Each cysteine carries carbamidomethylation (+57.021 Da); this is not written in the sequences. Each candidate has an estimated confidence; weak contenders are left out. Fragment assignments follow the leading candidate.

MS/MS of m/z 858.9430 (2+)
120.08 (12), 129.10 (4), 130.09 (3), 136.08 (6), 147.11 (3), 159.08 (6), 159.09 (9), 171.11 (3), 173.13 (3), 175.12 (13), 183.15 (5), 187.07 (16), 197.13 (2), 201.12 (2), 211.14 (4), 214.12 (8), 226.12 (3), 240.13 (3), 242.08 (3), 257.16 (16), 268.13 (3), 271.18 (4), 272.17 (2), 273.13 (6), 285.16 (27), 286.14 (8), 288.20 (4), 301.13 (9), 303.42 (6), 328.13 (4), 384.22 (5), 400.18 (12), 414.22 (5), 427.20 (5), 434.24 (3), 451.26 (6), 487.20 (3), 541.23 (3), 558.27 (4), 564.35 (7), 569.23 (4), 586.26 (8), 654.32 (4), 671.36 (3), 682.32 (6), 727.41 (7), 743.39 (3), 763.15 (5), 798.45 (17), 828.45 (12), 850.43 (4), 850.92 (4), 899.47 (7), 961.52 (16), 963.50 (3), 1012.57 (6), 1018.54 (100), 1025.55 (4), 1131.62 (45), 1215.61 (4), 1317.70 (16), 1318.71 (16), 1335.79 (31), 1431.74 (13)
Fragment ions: 1018.54: y8, 1131.62: y9, 285.16: int AVN, 798.45: y6, 1318.71: y10 iso1, 1317.70: y10, 961.52: y7, 187.07: b2, 1431.74: y11, 175.12: y1, 400.18: b4, 301.13: int NW, 159.09: imm(W), 586.26: b5, 286.14: b3, 214.12: int VN, 727.41: y5, 564.35: y4, 159.08: a2, 136.08: imm(Y), 451.26: y3, 273.13: int NW-CO, 682.32: b6-NH3, 414.22: int NWL, 271.18: y2-NH3, 288.20: y2, 569.23: b5-NH3, 850.43: precursor-NH3++, 558.27: a5, 268.13: b3-H2O, 171.11: int AV, 434.24: y3-NH3
Proposed peptide: DAVNWLGYAYLYIR (prob. 0.99)
Mods: none | Precursor error: +2.5 ppm | Intensity explained: 70% | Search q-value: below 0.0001 | Protein's organism: Homo sapiens | Neutral mass: 1715.871 Da | Order not fixed by the main ion series: D1-A2

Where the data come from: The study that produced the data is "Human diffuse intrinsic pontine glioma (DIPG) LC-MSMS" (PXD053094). Source organism: Homo sapiens. Proteolysis: trypsin. The mass spectrometer used was Q Exactive HF, with HCD as the fragmentation method.